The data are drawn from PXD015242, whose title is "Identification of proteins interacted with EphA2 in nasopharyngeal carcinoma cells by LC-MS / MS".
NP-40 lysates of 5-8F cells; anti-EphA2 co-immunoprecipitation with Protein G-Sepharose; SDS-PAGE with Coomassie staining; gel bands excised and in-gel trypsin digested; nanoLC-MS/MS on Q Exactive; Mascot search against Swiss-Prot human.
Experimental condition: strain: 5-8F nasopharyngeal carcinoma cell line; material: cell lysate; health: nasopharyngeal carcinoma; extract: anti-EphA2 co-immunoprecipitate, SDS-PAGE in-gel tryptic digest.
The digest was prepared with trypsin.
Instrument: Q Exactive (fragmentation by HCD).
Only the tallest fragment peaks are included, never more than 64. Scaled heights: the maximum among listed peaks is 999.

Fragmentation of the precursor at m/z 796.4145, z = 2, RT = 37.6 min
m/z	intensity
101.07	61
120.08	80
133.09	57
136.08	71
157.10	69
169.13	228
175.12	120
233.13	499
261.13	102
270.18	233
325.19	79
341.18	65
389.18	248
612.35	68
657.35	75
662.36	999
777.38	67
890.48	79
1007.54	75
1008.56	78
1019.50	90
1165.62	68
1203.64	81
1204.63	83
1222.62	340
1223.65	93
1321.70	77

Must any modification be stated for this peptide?
Yes, specifically oxidation on M1.

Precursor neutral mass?
It is 1590.814 Da, since (m/z − 1.00728) × 2 gives that value.

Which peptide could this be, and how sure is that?
M[+15.9949]IQALELDPNLYR (almost certain, 99%)

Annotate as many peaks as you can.
- y_1, 175.12
- y_5, 662.36
- y_6, 777.38
- y_7, 890.48
- y_8, 1019.50
- y_10, 1203.64
- b_2, 261.13
- b_3, 389.18
- y_11-H2O++, 657.35
- b_3-CH4SO, 325.19
- a_2, 233.13
- imm(Q), 101.07
- imm(Y), 136.08